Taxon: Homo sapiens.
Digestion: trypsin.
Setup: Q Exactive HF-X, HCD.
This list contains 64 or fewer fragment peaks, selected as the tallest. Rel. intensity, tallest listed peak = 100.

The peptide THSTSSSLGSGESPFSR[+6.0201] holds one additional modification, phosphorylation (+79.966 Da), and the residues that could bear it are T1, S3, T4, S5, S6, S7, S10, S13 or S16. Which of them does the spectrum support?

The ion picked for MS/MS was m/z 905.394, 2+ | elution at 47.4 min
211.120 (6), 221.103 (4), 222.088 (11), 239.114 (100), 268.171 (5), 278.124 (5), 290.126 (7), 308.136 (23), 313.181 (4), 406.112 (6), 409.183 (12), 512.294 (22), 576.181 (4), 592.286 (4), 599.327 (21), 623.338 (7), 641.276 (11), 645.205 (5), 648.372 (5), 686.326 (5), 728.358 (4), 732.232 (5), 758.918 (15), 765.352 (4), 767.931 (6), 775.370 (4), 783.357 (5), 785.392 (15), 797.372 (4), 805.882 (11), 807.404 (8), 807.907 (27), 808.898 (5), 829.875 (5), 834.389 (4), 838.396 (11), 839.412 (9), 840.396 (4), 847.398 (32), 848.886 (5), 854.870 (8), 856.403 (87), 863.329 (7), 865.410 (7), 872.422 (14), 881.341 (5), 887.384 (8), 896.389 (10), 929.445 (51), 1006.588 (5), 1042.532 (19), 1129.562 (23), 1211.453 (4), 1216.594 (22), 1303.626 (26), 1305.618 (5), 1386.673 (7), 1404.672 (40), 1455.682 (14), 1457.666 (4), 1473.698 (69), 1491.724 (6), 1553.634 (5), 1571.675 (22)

The modification lies on S3, hence THS[+79.9663]TSSSLGSGESPFSR[+6.0201]. What is seen for b3 at 406.112 and y14 at 1404.672 fits S3 and does not fit T4. It is S3, and not T1, that fits b2 at 239.114, y16²⁺ at 854.870 and y15 at 1571.675. Localization to S3 is in line with b3 at 406.112, y13 at 1303.626 and y14 at 1404.672; localization to S5 is not.

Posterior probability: 98%
Annotated peaks:
268.171	y2
512.294	y4
599.327	y5
785.392	y7
872.422	y8
929.445	y9
1042.532	y10
1129.562	y11
1216.594	y12
1303.626	y13
1404.672	y14
1571.675	y15
854.870	y16²⁺
239.114	b2
406.112	b3
881.341	b8
1211.453	b12
1386.673	y14-H2O
1473.698	y15-H3PO4
805.882	y16-H3PO4²⁺
221.103	b2-H2O
308.136	b3-H3PO4
409.183	b4-H3PO4
576.181	b5-H2O
783.357	b8-H3PO4
863.329	b8-H2O
211.120	a2
856.403	precursor-H3PO4²⁺
896.389	precursor-H2O²⁺